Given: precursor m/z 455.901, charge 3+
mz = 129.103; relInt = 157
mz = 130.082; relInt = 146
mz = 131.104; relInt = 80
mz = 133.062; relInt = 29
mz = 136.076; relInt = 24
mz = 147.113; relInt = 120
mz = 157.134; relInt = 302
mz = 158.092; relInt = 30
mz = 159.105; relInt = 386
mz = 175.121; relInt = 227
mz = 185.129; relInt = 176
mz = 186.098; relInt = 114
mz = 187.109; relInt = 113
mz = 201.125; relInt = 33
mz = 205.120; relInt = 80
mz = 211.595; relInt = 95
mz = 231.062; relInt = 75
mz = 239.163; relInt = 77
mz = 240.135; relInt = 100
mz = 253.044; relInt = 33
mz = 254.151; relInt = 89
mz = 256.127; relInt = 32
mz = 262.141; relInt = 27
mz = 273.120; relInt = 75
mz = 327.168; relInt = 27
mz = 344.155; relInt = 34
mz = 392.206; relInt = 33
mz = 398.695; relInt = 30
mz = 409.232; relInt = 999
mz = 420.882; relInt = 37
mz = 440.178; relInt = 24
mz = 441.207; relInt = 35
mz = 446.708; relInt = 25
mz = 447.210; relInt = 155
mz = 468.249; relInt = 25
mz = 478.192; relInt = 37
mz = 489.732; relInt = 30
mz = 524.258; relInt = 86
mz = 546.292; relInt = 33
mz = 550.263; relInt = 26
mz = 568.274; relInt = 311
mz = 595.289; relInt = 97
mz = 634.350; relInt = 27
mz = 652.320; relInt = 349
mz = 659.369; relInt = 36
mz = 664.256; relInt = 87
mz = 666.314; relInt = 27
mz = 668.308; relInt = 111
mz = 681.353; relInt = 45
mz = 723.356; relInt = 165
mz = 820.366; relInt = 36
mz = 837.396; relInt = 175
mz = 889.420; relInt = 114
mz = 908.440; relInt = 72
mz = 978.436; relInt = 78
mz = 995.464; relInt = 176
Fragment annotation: 175.121 is y1, 409.232 is y3, 205.120 is y3^2+, 524.258 is y4, 595.289 is y5, 652.320 is y6, 723.356 is y7, 837.396 is y8, 908.440 is y9, 995.464 is y10, 185.129 is b2, 158.092 is y1-17, 392.206 is y3-17, 820.366 is y8-17, 978.436 is y10-17, 489.732 is y10-17^2+, 254.151 is b3-18, 157.134 is a2, 187.109 is internal-SV, 273.120 is internal-SAN, 344.155 is internal-SANA
Leading candidate: IASVSANAGADPHR
Certainty: 0.99
Not ruled out: n/a
Modifications: none
Calculated monoisotopic mass: 1364.6797 Da
Backbone bonds with an ion: 10 of 13
Neutral mass: 1364.681 Da
Stretches of unproven order: I1-A2, S3-V4, P12-H13

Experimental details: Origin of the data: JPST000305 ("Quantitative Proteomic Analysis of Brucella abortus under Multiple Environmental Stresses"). The sample is from Brucella abortus. Recorded for this sample: strain: 104-M; material: cells. The digest was prepared with trypsin. Data were collected on Q Exactive.